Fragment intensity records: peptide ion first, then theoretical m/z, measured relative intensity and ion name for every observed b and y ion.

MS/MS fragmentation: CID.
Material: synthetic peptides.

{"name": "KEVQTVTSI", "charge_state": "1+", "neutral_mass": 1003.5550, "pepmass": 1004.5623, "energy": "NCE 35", "mass": [685.39,873.47,786.44,485.27,586.32,747.42,357.21,648.36,520.30], "abundance": [100,85,60,11,10,7,6,5,1], "ann": ["b6","b8","b7","b4","b5","y7","b3","y6","y5"]}

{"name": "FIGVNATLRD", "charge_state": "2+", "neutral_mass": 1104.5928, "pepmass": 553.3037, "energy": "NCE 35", "mass": [845.45,689.36,486.78,261.16,504.28,575.31,417.25,318.18,788.43,403.23,479.77,531.29,290.15,602.33,423.23,703.38,816.46,958.53], "abundance": [100,47,36,20,14,12,10,8,6,5,5,5,4,3,2,2,2,1], "ann": ["y8","y6","b9++","b2","y4","y5","b4","b3","y7","y3","y9++","b5","y2","b6","y8++","b7","b8","y9"]}

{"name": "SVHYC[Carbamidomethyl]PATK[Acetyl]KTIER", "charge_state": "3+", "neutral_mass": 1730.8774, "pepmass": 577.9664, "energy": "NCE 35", "mass": [704.87,773.40,623.33,518.29,324.17,543.32,646.39,543.76,647.26,408.75,458.70,487.23,779.39,816.49,917.54,1085.63,1086.50,417.25,916.40], "abundance": [100,59,31,25,19,19,12,9,9,6,6,6,6,6,6,6,6,3,3], "ann": ["y11++","y12++","y10++","y4","b3","y9++","y5","b9++","b5","y6++","b8++","b4","b13++","y6","y7","y9","b9","y3","b8"]}

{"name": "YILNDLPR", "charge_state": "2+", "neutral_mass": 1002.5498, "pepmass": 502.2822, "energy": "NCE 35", "mass": [727.41,277.15,614.33,272.17,385.26,390.24,619.31,732.39,364.21,250.65,840.49,420.75], "abundance": [100,34,21,16,12,7,6,5,4,3,2,1], "ann": ["y6","b2","y5","y2","y3","b3","b5","b6","y6++","y4++","y7","y7++"]}

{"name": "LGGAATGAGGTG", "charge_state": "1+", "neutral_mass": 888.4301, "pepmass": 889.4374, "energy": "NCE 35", "mass": [814.41,520.24,599.31,591.27,719.33,656.34,713.36,419.19,471.26,528.28,776.35,662.31], "abundance": [100,70,51,35,30,27,27,14,14,14,8,5], "ann": ["b11","y7","b8","y8","y10","b9","b10","y6","b6","b7","y11","y9"]}

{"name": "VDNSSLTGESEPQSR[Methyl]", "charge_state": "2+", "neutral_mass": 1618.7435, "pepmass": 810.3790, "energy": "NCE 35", "mass": [501.28,903.42,1004.46,717.34,1119.48,630.32,1117.55,846.40,1204.58,616.29,703.33,990.44,774.36,1291.61,503.21,760.84,1344.59,1431.62,276.17,329.15,416.18,646.31,404.23], "abundance": [100,95,83,68,34,31,22,18,13,11,11,8,5,5,4,3,3,3,2,2,2,2,1], "ann": ["y4","y8","y9","b7","b11","y5","y10","y7","y11","b6","y13++","b10","b8","y12","b5","y14++","b13","b14","y2","b3","b4","y12++","y3"]}

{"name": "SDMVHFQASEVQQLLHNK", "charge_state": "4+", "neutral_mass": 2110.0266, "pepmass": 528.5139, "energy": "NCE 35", "mass": [637.00,593.32,675.34,560.29,633.84,203.07,514.61,598.33,511.30,771.41,490.29,334.11,423.18,554.81,717.30], "abundance": [100,26,18,14,6,5,4,4,3,3,2,1,1,1,1], "ann": ["y16+++","y15+++","y17+++","y14+++","y11++","b2","y13+++","y10++","y4","y13++","y8++","b3","b7++","y9++","b6"]}